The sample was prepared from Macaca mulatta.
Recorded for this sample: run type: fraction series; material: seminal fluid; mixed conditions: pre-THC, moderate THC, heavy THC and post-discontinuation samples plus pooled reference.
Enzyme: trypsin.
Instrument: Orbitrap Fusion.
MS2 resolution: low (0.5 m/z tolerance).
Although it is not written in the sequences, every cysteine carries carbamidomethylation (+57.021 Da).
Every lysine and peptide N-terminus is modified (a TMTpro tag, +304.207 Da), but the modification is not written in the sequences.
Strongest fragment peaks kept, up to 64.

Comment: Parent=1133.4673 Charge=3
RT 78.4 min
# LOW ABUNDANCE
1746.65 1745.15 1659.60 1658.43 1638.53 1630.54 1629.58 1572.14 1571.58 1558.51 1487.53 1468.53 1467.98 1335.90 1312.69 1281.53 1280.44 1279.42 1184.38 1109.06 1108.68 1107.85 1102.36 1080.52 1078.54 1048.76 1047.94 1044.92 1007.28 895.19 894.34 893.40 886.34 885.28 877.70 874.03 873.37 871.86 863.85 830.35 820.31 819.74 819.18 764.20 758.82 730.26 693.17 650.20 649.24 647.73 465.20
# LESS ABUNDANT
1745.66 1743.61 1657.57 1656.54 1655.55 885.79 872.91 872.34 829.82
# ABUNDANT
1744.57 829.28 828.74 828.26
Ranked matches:
* CPPAYGQCM[Oxidation]MLNPPNYCEMDGQCER: 0.75
* CPPAYGQCMM[Oxidation]LNPPNYCEMDGQCER: 0.25
The peaks do not settle the modification site.
Neutral mass: 3397.380 Da
Explained peaks for the first candidate: 649.24 y_5, 764.20 y_6, 1184.38 y_9, 1558.51 y_12, 1655.55 y_13, 828.74 y_13²⁺, 885.79 y_14²⁺, 465.20 b_1, 730.26 b_4, 893.40 b_5, 1078.54 b_7, 1629.58 b_11, 1743.61 b_12, 872.34 b_12²⁺, 1107.85 b_16²⁺, 1638.53 y_13-NH3, 819.74 y_13-NH3²⁺ or y_13-H2O²⁺, 650.20 y_5 13C, 894.34 b_5 13C, 1630.54 b_11 13C, 1656.54 y_13 13C, 1744.57 b_12 13C